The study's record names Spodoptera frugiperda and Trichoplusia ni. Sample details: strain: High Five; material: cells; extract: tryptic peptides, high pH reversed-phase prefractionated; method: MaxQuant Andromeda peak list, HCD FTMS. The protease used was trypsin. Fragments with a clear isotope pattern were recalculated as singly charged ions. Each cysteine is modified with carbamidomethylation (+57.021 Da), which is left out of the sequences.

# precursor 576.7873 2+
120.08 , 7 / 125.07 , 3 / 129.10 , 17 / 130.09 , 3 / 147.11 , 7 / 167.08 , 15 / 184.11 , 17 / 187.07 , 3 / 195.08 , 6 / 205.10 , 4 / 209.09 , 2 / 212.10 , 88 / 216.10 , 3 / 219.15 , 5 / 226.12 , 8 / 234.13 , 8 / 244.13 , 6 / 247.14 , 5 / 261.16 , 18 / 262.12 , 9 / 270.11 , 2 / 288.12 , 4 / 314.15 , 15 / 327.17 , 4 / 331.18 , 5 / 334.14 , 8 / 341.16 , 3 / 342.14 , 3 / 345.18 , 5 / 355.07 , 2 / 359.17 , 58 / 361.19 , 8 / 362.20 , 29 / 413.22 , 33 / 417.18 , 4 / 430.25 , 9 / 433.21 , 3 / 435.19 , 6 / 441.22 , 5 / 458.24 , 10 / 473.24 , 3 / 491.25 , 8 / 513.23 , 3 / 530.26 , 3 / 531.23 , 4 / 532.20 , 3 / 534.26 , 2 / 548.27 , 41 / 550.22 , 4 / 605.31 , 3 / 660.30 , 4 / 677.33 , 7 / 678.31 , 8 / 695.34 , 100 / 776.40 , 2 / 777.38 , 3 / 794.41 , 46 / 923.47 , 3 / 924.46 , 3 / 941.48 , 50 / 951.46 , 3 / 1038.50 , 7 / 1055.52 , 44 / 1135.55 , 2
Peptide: PNFVFGETNK
Reliability: very strong, 99%
PTMs: none
Monoisotopic mass: 1151.5611 Da
Precursor error: -0.9 ppm
Backbone bonds with an ion: 9 of 9
Stretches of unproven order: none
Ions assigned:
120.08 , 7 (imm(F)) / 125.07 , 3 (none) / 129.10 , 17 (y1-H2O) / 130.09 , 3 (y1-NH3) / 147.11 , 7 (y1) / 167.08 , 15 (none) / 184.11 , 17 (a2) / 187.07 , 3 (int(GE)) / 195.08 , 6 (b2-NH3) / 205.10 , 4 (int(FG)) / 209.09 , 2 (none) / 212.10 , 88 (b2) / 216.10 , 3 (int(TN)) / 219.15 , 5 (int(FV-CO)) / 226.12 , 8 (none) / 234.13 , 8 (int(NF-CO)) / 244.13 , 6 (y2-NH3) / 247.14 , 5 (int(FV)) / 261.16 , 18 (y2) / 262.12 , 9 (int(NF)) / 270.11 , 2 (int(GET-H2O)) / 288.12 , 4 (int(GET)) / 314.15 , 15 (none) / 327.17 , 4 (none) / 331.18 , 5 (a3) / 334.14 , 8 (int(FGE)) / 341.16 , 3 (b3-H2O) / 342.14 , 3 (b3-NH3) / 345.18 , 5 (y3-NH3) / 355.07 , 2 (none) / 359.17 , 58 (b3) / 361.19 , 8 (int(NFV)) / 362.20 , 29 (y3) / 413.22 , 33 (none) / 417.18 , 4 (none) / 430.25 , 9 (a4) / 433.21 , 3 (int(VFGE)) / 435.19 , 6 (int(FGET)) / 441.22 , 5 (b4-NH3) / 458.24 , 10 (b4) / 473.24 , 3 (y4-H2O) / 491.25 , 8 (y4) / 513.23 , 3 (none) / 530.26 , 3 (y5-H2O) / 531.23 , 4 (none) / 532.20 , 3 (none) / 534.26 , 2 (none) / 548.27 , 41 (y5) / 550.22 , 4 (none) / 605.31 , 3 (b5) / 660.30 , 4 (none) / 677.33 , 7 (y6-H2O) / 678.31 , 8 (y6-NH3) / 695.34 , 100 (y6) / 776.40 , 2 (y7-H2O) / 777.38 , 3 (y7-NH3) / 794.41 , 46 (y7) / 923.47 , 3 (y8-H2O) / 924.46 , 3 (y8-NH3) / 941.48 , 50 (y8) / 951.46 , 3 (none) / 1038.50 , 7 (y9-NH3) / 1055.52 , 44 (y9) / 1135.55 , 2 (none)